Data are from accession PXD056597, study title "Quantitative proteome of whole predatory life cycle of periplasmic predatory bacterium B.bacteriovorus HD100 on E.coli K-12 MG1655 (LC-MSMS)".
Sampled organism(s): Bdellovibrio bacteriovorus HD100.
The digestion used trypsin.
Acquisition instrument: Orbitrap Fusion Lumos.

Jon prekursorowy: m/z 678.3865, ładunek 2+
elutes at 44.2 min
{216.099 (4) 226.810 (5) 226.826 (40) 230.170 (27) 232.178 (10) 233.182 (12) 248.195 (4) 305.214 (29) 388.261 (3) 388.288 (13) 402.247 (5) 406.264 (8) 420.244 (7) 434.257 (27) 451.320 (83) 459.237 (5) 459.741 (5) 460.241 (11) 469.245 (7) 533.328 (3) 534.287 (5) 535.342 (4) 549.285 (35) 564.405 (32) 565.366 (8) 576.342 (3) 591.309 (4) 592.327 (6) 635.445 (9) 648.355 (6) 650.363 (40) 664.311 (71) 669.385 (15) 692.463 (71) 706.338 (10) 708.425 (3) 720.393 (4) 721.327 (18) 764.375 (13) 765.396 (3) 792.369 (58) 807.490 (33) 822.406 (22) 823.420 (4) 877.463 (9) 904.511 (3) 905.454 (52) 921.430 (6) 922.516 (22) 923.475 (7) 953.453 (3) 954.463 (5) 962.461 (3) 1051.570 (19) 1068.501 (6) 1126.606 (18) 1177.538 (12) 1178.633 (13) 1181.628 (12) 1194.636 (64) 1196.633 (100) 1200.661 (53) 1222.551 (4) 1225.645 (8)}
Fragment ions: {"y1 +K(tmtpro)": 451.320, "y2 +L": 564.405, "y3 +A": 635.445, "y4 +G": 692.463, "y5 +D": 807.490, "y6 +D": 922.516, "b1 +(tmtpro)-E": 434.257, "b2 +D": 549.285, "b3 +D": 664.311, "b4 +G": 721.327, "b5 +A": 792.369, "b6 +L": 905.454, "y6-H2O": 904.511, "a1": 406.264, "a5": 764.375, "a6": 877.463, "p-H2O++": 669.385, "cleaved tag": 305.214}
Peptide candidates:
#1 (tmtpro)-EDDGALK(tmtpro) (prob. 99%)
Modifications: a TMTpro tag on the N-terminus and a TMTpro tag on K7; Calculated mass: 1354.7589 Da; Mass error: -0.4 ppm; Share of listed intensity explained: 49%; Cleavages seen: 6 of 6; Protein's organism: Bdellovibrio bacteriovorus; Precursor neutral mass: 1354.758 Da; Order not shown by the fragments: none
Likely co-fragmented peptide: (tmtpro)-NDGDSQFIR [z=2] - b2 534.287, b3 591.309, y5 650.363, b4 706.338, y7 822.406, b6 921.430